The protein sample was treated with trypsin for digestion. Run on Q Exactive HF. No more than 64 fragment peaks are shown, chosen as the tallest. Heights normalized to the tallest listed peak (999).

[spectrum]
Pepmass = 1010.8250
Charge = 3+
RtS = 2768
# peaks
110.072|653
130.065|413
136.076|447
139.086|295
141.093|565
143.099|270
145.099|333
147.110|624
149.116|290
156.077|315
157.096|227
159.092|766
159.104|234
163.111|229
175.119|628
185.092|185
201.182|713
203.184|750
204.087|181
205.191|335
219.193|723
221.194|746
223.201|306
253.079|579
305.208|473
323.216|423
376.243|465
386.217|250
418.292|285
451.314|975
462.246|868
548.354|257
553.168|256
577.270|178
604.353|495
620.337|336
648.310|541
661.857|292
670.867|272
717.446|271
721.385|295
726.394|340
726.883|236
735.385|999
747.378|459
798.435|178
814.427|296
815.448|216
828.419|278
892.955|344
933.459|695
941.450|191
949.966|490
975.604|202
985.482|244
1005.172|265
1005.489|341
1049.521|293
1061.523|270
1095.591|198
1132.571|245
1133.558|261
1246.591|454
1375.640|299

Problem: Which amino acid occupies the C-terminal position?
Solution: That is arginine (R).

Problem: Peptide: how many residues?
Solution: Residues: 23.

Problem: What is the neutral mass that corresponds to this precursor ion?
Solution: The calculation (m/z − 1.00728) × 3 returns 3029.453 Da.

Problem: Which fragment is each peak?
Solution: immonium H 110.072 | immonium W 159.092 | y1 175.119 | y3 462.246 | b2 548.354 | y4 577.270 | b9^2+ 620.337 | y5 648.310 | b10-H2O^2+ 661.857 | b10^2+ 670.867 | b11-H2O^2+ 726.394 | b11-NH3^2+ 726.883 | b11^2+ 735.385 | y6 747.378 | b12^2+ 828.419 | b13^2+ 892.955 | y7 933.459 | b14-NH3^2+ 941.450 | b14^2+ 949.966 | b15^2+ 985.482 | parent-NH3^3+ 1005.172 | b16^2+ 1049.521 | y8 1061.523 | y9 1132.571 | b17-H2O^2+ 1133.558 | y10 1246.591 | y11 1375.640

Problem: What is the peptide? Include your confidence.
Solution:
  [iTRAQ8plex]-SRPHLGGTETEWENAQWVADTWR (almost certain, 99%)

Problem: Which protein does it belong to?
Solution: glutamate carboxypeptidase II (C7M84_003149, A0A423TNU3), residues 88 to 110.

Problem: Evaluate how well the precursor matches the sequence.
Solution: Calc. m/z 1010.8302, error -5.1 ppm.